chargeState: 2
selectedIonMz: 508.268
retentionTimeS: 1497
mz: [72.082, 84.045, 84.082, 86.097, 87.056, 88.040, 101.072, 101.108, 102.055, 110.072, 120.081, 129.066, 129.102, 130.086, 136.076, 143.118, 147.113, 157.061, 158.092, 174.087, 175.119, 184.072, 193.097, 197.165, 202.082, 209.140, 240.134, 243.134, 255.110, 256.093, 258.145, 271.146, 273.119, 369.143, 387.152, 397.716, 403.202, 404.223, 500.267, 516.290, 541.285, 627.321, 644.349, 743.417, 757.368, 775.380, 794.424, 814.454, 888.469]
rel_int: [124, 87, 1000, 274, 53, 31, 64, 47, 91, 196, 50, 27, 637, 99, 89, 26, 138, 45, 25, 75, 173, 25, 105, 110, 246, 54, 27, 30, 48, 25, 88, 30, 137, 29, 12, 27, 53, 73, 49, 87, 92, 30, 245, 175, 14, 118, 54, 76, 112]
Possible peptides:
1) NSAVQLNNR - very high, 99%
Mods: none
Elemental formula: C40H70N16O15
Monoisotopic mass: 1014.5207 Da
Intensity explained: 39%
Bonds covered: 6 of 8
Protein: Vesicle-associated protein 1-2 (PVA12, Q9SHC8)
Residues: 189-197
Measured neutral mass: 1014.521 Da
Assigned peaks:
y1 +R	175.119
y3 +NN	403.202
y4 +L	516.290
y5 +Q	644.349
y6 +V	743.417
y7 +A	814.454
b2 +NS	202.082
b3 +A	273.119
y1-NH3	158.092
y5-NH3	627.321
b2-H2O	184.072
b3-H2O	255.110
b3-NH3	256.093
a1	87.056
a2	174.087
int. SAV-H2O	240.134
int. SAV	258.145
immonium V	72.082
immonium Q-NH3	84.045
immonium L/I	86.097
immonium Q	101.072

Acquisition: Sample from Arabidopsis thaliana. The sample: strain: Col-0; material: roots; treatment: naphthyl acetic acid; dose: 5 µM; time: 3 days after treatment (17 days growth); medium: 0.3x Murashige and Skoog, 1% sucrose, liquid; extract: anti-GFP co-immunoprecipitation of crosslinked microsomes. Proteins were subjected to digestion with trypsin. Data were collected on Q Exactive.